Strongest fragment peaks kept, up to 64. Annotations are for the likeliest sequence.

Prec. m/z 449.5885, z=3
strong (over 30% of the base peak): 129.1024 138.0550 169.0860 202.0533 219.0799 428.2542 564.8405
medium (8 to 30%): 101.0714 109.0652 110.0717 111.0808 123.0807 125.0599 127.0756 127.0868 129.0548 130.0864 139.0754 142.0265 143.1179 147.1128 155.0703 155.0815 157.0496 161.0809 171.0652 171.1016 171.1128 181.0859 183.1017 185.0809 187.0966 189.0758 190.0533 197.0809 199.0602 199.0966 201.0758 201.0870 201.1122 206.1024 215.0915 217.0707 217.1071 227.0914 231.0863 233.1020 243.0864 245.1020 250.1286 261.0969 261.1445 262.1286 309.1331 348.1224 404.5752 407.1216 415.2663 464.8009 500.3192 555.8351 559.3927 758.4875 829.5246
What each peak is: [(147.1128, "y1"), (559.3927, "y5"), (758.4875, "y7"), (829.5246, "y8"), (415.2663, "y8²⁺"), (464.8009, "y9²⁺"), (500.3192, "y10²⁺"), (564.8405, "y11²⁺"), (219.0799, "b2"), (348.1224, "b3"), (129.1024, "y1-H2O"), (130.0864, "y1-NH3"), (555.8351, "y11-H2O²⁺"), (155.0815, "b2-CH4SO"), (428.2542, "prec-CH4SO³⁺"), (101.0714, "immonium Q")]
Candidates, best first:
1. AM[Oxidation]EAVAAQGKVKK: confident
Elemental formula: C57H103N17O18S | Monoisotopic mass: 1345.7388 Da | Intensity explained: 29% | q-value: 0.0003 | Protein: Phosphoglycerate mutase 1 (Pgam1, Q9DBJ1) | Measured neutral mass: 1345.744 Da

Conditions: Sample from Mus musculus. The sample: material: brain; strain: C57BL/KS; genotype: Lepr db/+; health: lean control; time: age 15 weeks. Undigested sample; no protease applied. The data were collected using HCD fragmentation.